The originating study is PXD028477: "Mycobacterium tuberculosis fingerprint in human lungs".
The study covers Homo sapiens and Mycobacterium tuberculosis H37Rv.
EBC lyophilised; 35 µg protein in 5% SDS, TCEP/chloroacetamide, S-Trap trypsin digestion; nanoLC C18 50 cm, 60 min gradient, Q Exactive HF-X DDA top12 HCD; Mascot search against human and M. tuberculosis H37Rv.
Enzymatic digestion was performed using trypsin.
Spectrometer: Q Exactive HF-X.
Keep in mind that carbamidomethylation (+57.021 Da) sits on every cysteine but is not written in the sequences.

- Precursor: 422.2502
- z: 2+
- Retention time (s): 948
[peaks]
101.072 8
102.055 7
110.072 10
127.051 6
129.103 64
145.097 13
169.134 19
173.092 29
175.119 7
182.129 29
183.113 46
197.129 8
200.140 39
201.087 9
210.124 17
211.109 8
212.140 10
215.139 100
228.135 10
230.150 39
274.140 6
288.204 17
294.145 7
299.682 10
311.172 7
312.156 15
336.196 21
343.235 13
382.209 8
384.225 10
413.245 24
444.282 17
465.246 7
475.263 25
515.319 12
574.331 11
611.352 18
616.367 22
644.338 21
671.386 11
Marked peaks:
* 101.072 = a1
* 145.097 = TA-CO internal
* 173.092 = TA internal
* 197.129 = y2-H2O
* 200.140 = a2
* 210.124 = b2-H2O
* 211.109 = b2-NH3
* 212.140 = TK-H2O internal
* 215.139 = y2
* 228.135 = b2
* 230.150 = TK internal
* 274.140 = TAT internal
* 299.682 = y6-H2O++
* 311.172 = b3-H2O
* 312.156 = b3-NH3
* 343.235 = y3
* 382.209 = b4-H2O
* 413.245 = p-H2O++
* 444.282 = y4
* 515.319 = y5
* 611.352 = b6-H2O
* 616.367 = y6
Proposed sequence: QVTATKPV
Est. probability: 0.99
Modified residues: none
Calculated monoisotopic mass: 842.4862 Da
Error: -0.4 ppm
Bond coverage: 5 of 7
Source protein: Lipoprotein LprA (lprA, P9WK55)
Residues whose order the peaks leave open: Q1-V2, P7-V8